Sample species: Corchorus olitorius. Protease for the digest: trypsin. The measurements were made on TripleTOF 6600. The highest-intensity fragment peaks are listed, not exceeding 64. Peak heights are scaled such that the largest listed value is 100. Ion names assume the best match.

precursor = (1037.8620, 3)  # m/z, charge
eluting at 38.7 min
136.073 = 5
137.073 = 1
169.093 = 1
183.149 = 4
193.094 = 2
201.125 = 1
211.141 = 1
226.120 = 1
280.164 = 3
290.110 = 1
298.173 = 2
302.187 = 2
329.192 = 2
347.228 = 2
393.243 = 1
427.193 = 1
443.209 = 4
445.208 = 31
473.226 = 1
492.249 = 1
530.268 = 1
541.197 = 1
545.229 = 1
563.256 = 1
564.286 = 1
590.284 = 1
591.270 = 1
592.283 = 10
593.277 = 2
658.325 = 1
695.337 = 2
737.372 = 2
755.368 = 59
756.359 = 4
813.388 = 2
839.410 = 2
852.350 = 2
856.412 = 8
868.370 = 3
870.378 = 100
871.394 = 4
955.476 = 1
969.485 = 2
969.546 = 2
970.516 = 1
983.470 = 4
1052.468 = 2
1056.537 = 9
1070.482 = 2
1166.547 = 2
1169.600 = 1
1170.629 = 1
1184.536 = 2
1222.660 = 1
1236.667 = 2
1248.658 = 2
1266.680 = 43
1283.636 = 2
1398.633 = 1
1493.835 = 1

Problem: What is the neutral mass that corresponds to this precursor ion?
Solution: The neutral mass is 3110.564 Da, from (m/z − 1.00728) × 3.

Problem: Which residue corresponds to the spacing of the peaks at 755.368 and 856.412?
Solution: It works out to 101.044, which fits threonine (T) (residue mass 101.048).

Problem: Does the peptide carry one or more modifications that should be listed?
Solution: Yes, as follows: an iTRAQ 4-plex tag on the N-terminus.

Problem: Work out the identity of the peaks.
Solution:
| m/z | ion |
|---|---|
| 329.192 | y3 |
| 530.268 | y6 |
| 658.325 | y7 |
| 755.368 | y8 |
| 856.412 | y9 |
| 1056.537 | y11 |
| 1266.680 | y13 |
| 1493.835 | y15 |
| 445.208 | b3 |
| 592.283 | b4 |
| 870.378 | b6 |
| 983.470 | b7 |
| 1070.482 | b8 |
| 1184.536 | b9 |
| 1398.633 | b11 |
| 737.372 | y8-H2O |
| 839.410 | y9-NH3 |
| 1248.658 | y13-H2O |
| 955.476 | y19-H2O++ |
| 852.350 | b6-H2O |
| 1052.468 | b8-H2O |
| 564.286 | a4 |
| 201.125 | int(IS) |
| 226.120 | int(PQ) |
| 280.164 | int(PLS-H2O) |
| 298.173 | int(PLS) |
| 427.193 | int(PQGGS) |
| 136.073 | imm(Y) |

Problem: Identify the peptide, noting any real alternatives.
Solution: [iTRAQ4plex]-GQDFYDISNVDGYNLPLSITPQGGSGPR (confidence 0.90)

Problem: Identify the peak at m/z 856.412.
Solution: m/z 856.412 is labelled y9, which refers to the last 9 residues (TPQGGSGPR), charge 1+.

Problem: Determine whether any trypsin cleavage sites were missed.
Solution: None were missed.

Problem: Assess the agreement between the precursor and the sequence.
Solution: Compared with the calculated m/z (1037.8428), the error amounts to +18.5 ppm.

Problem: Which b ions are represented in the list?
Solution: b3, b4, b6, b7, b8, b9 and b11.